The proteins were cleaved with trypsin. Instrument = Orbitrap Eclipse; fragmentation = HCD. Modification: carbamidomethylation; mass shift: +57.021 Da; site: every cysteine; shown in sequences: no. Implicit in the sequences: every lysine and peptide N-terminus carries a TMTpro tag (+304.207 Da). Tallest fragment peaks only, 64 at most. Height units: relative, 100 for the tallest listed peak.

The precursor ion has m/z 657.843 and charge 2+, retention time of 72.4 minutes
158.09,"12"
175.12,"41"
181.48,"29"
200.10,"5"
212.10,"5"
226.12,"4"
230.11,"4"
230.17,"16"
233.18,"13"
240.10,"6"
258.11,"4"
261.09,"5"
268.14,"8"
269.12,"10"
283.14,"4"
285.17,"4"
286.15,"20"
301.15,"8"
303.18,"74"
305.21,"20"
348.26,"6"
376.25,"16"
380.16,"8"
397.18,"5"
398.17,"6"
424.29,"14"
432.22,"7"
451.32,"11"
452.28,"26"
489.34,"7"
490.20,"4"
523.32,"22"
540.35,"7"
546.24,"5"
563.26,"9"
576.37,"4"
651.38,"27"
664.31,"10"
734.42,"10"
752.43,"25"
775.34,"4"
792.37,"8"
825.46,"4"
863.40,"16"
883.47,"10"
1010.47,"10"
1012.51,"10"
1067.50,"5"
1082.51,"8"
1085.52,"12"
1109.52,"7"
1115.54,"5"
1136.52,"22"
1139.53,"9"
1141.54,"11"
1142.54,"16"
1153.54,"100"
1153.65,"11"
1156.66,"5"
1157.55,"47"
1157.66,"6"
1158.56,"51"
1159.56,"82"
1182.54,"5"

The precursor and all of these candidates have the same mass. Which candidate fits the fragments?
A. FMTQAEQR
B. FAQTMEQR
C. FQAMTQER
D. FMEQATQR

B (FAQTMEQR). Counting the matched b and y ions gives 7 for A, 13 for B, 7 for C and 5 for D.

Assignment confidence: confident, 99%
Explained peaks: 158.09: y1-NH3, 175.12: y1, 283.14: int. AQT-H2O, 285.17: y2-H2O, 286.15: y2-NH3, 301.15: int. AQT, 303.18: y2, 305.21: cleaved tag, 424.29: a1, 432.22: y3, 452.28: b1, 490.20: int. QTME, 523.32: b2, 546.24: y4-NH3, 563.26: y4, 651.38: b3, 664.31: y5, 734.42: b4-H2O, 752.43: b4, 775.34: y6-NH3, 792.37: y6, 863.40: y7, 883.47: b5, 1012.51: b6